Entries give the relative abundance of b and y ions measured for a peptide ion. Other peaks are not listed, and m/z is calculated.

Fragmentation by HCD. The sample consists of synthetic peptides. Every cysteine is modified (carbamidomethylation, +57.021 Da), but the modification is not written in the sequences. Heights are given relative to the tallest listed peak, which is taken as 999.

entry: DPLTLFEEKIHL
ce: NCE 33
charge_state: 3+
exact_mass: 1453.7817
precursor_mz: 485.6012
masses: [132.10, 213.09, 255.67, 269.16, 320.19, 326.17, 382.24, 384.72, 427.22, 458.25, 510.34, 514.79, 540.30, 565.32, 621.86, 639.38, 670.38, 687.37, 768.43, 915.49, 1028.58, 1129.63]
heights: [221, 501, 19, 477, 105, 168, 146, 49, 89, 843, 185, 524, 39, 999, 467, 281, 51, 24, 395, 526, 97, 35]
assignment: ["y1", "b2", "y4 2+", "y2", "y5 2+", "b3", "y3", "y6 2+", "b4", "y7 2+", "y4", "y8 2+", "b5", "y9 2+", "y10 2+", "y5", "y11 2+", "b6", "y6", "y7", "y8", "y9"]

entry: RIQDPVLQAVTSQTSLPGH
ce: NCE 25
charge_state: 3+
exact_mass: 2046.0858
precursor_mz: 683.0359
masses: [156.08, 213.10, 305.67, 310.15, 355.20, 370.19, 398.25, 411.75, 413.71, 423.24, 464.23, 475.77, 510.27, 511.29, 513.28, 513.76, 549.28, 560.83, 610.33, 613.31, 654.87, 669.85, 709.40, 718.90, 739.37, 769.42, 822.48, 826.41, 869.48, 927.45, 950.54, 1021.58, 1026.52, 1097.56, 1120.65, 1221.69, 1225.62, 1308.73]
heights: [133, 44, 19, 999, 57, 27, 42, 207, 8, 171, 58, 358, 167, 978, 97, 39, 13, 234, 57, 63, 17, 17, 528, 45, 124, 136, 243, 290, 16, 547, 162, 300, 155, 143, 190, 40, 34, 19]
assignment: ["y1", "y2", "b5 2+", "y3", "b6 2+", "y7 2+", "b3", "b7 2+", "y8 2+", "y4", "y9 2+", "b8 2+", "y5", "b9 2+", "b4", "y10 2+", "y11 2+", "b10 2+", "b5", "y12 2+", "b12 2+", "y13 2+", "b6", "b13 2+", "y7", "b14 2+", "b7", "y8", "b16 2+", "y9", "b8", "b9", "y10", "y11", "b10", "b11", "y12", "b12"]

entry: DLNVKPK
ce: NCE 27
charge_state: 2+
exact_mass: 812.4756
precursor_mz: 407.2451
masses: [147.11, 229.12, 244.17, 293.19, 343.16, 349.73, 372.26, 471.33, 585.37]
heights: [212, 339, 324, 120, 143, 169, 203, 224, 999]
assignment: ["y1", "b2", "y2", "y5 2+", "b3", "y6 2+", "y3", "y4", "y5"]

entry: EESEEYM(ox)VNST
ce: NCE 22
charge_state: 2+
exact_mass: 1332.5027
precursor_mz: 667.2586
masses: [120.07, 207.10, 259.09, 321.14, 346.12, 420.21, 475.17, 567.24, 604.21, 730.31, 767.27, 859.35, 914.31, 1013.38, 1075.42, 1127.42, 1214.45]
heights: [398, 999, 669, 665, 466, 248, 152, 592, 408, 408, 470, 84, 753, 798, 77, 571, 76]
assignment: ["y1", "y2", "b2", "y3", "b3", "y4", "b4", "y5", "b5", "y6", "b6", "y7", "b7", "b8", "y9", "b9", "b10"]

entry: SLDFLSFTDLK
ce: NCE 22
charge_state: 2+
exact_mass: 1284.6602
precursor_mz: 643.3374
masses: [147.11, 201.12, 260.20, 316.15, 375.22, 412.23, 463.22, 476.27, 485.77, 543.28, 576.30, 599.82, 623.34, 663.33, 710.37, 810.40, 823.46, 911.45, 970.52, 1026.48, 1085.55, 1139.56, 1198.64]
heights: [59, 609, 79, 549, 69, 6, 272, 99, 14, 49, 239, 24, 223, 51, 960, 10, 539, 15, 347, 20, 999, 13, 4]
assignment: ["y1", "b2", "y2", "b3", "y3", "y7 2+", "b4", "y4", "y8 2+", "y9 2+", "b5", "y10 2+", "y5", "b6", "y6", "b7", "y7", "b8", "y8", "b9", "y9", "b10", "y10"]

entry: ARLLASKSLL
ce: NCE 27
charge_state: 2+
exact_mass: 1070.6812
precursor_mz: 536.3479
masses: [132.10, 228.15, 245.19, 332.22, 370.74, 414.26, 454.31, 460.31, 470.80, 525.35, 547.34, 612.38, 618.38, 731.47, 740.48, 827.51, 844.55, 940.59]
heights: [39, 64, 206, 65, 78, 457, 106, 44, 999, 324, 52, 273, 49, 21, 752, 262, 59, 29]
assignment: ["y1", "b2", "y2", "y3", "b7 2+", "b8 2+", "b4", "y4", "b9 2+", "b5", "y5", "b6", "y6", "y7", "b7", "b8", "y8", "b9"]

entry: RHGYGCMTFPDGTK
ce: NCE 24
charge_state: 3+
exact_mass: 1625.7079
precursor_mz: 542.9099
masses: [147.11, 259.13, 286.14, 294.17, 305.18, 332.67, 366.16, 431.68, 482.20, 514.25, 517.26, 528.73, 555.73, 571.27, 664.33, 731.30, 765.38, 862.34, 896.42, 963.39, 1110.46, 1113.47]
heights: [29, 124, 51, 87, 156, 93, 802, 330, 489, 107, 999, 110, 228, 138, 625, 396, 839, 176, 333, 100, 30, 38]
assignment: ["y1", "y5 2+", "b5 2+", "b2", "y3", "y6 2+", "b6 2+", "b7 2+", "b8 2+", "b4", "y5", "y9 2+", "b9 2+", "b5", "y6", "b6", "y7", "b7", "y8", "b8", "b9", "y10"]

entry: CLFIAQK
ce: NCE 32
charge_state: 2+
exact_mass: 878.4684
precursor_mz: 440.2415
masses: [147.11, 274.12, 275.17, 346.21, 421.19, 459.29, 534.27, 605.31, 606.36, 719.45]
heights: [239, 409, 202, 699, 305, 338, 25, 24, 999, 149]
assignment: ["y1", "b2", "y2", "y3", "b3", "y4", "b4", "b5", "y5", "y6"]

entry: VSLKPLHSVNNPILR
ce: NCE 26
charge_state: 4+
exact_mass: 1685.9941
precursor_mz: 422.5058
masses: [175.12, 187.11, 249.67, 288.20, 388.24, 397.23, 401.29, 431.76, 463.28, 481.30, 498.34, 538.32, 581.84, 595.34, 630.36, 638.42, 775.48, 862.51, 961.58]
heights: [159, 110, 636, 941, 53, 19, 540, 158, 20, 76, 542, 446, 67, 999, 43, 27, 64, 23, 31]
assignment: ["y1", "b2", "y4 2+", "y2", "b7 2+", "b11 3+", "y3", "b8 2+", "y12 3+", "b9 2+", "y4", "b10 2+", "y10 2+", "b11 2+", "y11 2+", "b6", "b7", "b8", "b9"]

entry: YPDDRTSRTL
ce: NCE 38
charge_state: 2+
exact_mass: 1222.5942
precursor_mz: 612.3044
masses: [132.10, 367.22, 424.73, 482.25, 496.23, 530.77, 577.33]
heights: [198, 384, 999, 185, 147, 210, 173]
assignment: ["y1", "y6 2+", "y7 2+", "y8 2+", "b8 2+", "y9 2+", "y5"]